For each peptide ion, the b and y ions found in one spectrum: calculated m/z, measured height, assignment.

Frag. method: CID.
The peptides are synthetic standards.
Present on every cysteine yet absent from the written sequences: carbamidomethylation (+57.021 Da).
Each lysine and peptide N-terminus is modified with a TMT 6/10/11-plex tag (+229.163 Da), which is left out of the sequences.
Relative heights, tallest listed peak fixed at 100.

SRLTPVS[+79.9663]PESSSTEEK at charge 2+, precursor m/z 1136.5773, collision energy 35
376.276[9] y1
473.303[7] b2
505.318[10] y2
586.387[3] b3
634.361[6] y3
687.435[26] b4
695.303[1] y10^2
735.409[7] y4
819.901[4] b13^2
822.441[8] y5
883.556[17] b6
884.422[9] b14^2
900.429[5] y14^2
909.473[15] y6
948.943[18] b15^2
978.480[17] y15^2
996.505[25] y7
1050.555[12] b7
1222.600[100] y9
1276.650[12] b9
1389.598[8] y10
1488.667[11] y11
1585.720[23] y12
1686.767[2] y13
1767.836[4] b14
1799.851[5] y14
1896.879[4] b15

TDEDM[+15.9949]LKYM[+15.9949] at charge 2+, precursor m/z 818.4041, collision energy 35
329.117[2] y2
331.218[4] b1
446.245[43] b2
575.287[11] b3
653.299[100] y8^2
654.349[59] b7^2
686.374[7] y3
690.314[81] b4
735.881[52] b8^2
799.459[6] y4
837.350[4] b5
946.494[30] y5
950.434[6] b6
1061.521[4] y6
1190.563[15] y7
1305.590[4] y8
1307.692[4] b7

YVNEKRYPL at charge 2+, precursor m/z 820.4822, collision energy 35
392.218[3] y3
393.234[23] b1
453.292[21] y5^2
492.302[14] b2
517.813[1] y6^2
546.826[6] b5^2
548.319[8] y4
574.835[6] y7^2
606.345[13] b3
624.369[84] y8^2
624.877[41] b6^2
706.409[99] b7^2
735.387[81] b4
754.935[24] b8^2
905.577[100] y5
1034.620[8] y6
1092.645[8] b5
1148.662[25] y7
1247.731[24] y8
1248.746[17] b6
1411.810[10] b7